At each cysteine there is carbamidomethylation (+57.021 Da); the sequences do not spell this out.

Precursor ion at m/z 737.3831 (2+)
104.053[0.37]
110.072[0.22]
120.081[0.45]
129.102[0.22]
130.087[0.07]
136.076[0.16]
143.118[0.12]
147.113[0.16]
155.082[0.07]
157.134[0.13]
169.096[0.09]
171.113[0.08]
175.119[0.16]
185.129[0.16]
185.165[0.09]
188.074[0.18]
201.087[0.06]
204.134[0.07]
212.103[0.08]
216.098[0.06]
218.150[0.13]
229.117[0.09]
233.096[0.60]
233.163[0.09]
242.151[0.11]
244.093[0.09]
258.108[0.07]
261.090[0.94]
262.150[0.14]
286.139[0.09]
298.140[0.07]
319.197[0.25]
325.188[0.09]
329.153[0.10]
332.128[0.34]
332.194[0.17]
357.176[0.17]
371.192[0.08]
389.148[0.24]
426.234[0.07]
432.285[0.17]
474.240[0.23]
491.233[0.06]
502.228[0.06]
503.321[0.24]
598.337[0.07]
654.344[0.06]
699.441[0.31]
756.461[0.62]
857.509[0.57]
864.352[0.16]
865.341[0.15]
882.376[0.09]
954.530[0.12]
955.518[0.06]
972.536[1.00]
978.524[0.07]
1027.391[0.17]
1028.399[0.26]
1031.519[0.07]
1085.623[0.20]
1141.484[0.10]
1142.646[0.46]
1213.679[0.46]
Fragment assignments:
ion	m/z
immonium M	104.053
y1-H2O	129.102
y1-NH3	130.087
internal GL-CO	143.118
y1	147.113
internal GP	155.082
internal AL-CO	157.134
internal GL	171.113
internal AL	185.129
internal EA	201.087
y2	218.150
internal LD	229.117
a2	233.096
internal AGL	242.151
internal EAG	258.108
b2	261.090
internal GLD	286.139
y3	319.197
internal GPVA	325.188
b3	332.128
internal AGLD	357.176
internal EAGL	371.192
b4	389.148
y4	432.285
y5	503.321
y13-H2O++	598.337
y7	699.441
y8	756.461
y9	857.509
y10-H2O	954.530
y10-NH3	955.518
y10	972.536
y11	1085.623
y12	1142.646
y13	1213.679
Proposed peptide: MEAGLDTGPVALTAK 99%
Mass error: -1.9 ppm; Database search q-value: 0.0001; Source protein: Methionyl-tRNA formyltransferase (fmt, A0ABX6ELD3); Protein positions: 138-152; Precursor neutral mass: 1472.752 Da; Residues the ladder does not order: M1-E2, P9-V10

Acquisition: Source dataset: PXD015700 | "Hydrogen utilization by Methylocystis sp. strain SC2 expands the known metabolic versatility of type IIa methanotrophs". Origin (species): Methylocystis hydrogenophila. The sample: strain: SC2; material: cells. Cleaved with trypsin. The mass spectrometer used for acquisition was Q Exactive.